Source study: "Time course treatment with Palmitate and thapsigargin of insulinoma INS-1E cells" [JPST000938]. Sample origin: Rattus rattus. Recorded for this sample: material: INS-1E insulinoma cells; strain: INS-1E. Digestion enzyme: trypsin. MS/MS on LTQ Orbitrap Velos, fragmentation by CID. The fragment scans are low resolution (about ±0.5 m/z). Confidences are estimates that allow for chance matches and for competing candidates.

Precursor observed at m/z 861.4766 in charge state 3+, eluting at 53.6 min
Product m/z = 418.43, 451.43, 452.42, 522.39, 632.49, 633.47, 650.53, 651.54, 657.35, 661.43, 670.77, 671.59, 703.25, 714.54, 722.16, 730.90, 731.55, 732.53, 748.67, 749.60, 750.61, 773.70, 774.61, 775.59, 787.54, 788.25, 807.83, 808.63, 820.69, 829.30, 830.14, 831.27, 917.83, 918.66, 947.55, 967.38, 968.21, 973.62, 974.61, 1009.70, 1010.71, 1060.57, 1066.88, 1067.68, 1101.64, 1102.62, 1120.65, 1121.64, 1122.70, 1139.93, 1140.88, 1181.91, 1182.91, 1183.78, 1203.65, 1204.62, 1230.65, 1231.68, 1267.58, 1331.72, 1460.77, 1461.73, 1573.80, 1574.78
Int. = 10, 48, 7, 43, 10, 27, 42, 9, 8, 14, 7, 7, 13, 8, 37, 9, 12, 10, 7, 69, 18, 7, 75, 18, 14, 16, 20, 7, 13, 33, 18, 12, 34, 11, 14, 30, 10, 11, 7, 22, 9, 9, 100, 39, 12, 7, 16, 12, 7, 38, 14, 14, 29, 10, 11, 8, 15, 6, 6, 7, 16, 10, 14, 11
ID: [iTRAQ8plex]-INELPTEETEIM[Oxidation]IVQAK[iTRAQ8plex], near certain, 99%
Mods: an iTRAQ 8-plex tag on the N-terminus, oxidation on M12 and an iTRAQ 8-plex tag on K17
Chemical formula: C99[13C]14H192N26[15N]2O37S
Theoretical neutral mass: 2581.4134 Da
Mass error: -2.1 ppm
Share of listed intensity explained: 62%
Stretches of unproven order: N2-E3, P5-E7, M12-I13
Matched peaks: 451.43 y1, 522.39 y2, 650.53 y3, 749.60 y4, 1009.70 y6, 418.43 b1, 661.43 b3, 774.61 b4, 1101.64 b7, 1230.65 b8, 1331.72 b9, 1460.77 b10, 730.90 b10++, 1573.80 b11, 787.54 b11++, 917.83 b13++, 967.38 b14++, 1066.88 b16++, 632.49 y3-H2O, 722.16 b10-H2O++, 633.47 a3 or y3-NH3, 452.42 y1 isotope, 651.54 y3 isotope, 750.61 y4 isotope, 775.59 b4 isotope, 1010.71 y6 isotope, 1102.62 b7 isotope, 1231.68 b8 isotope, 1461.73 b10 isotope, 1574.78 b11 isotope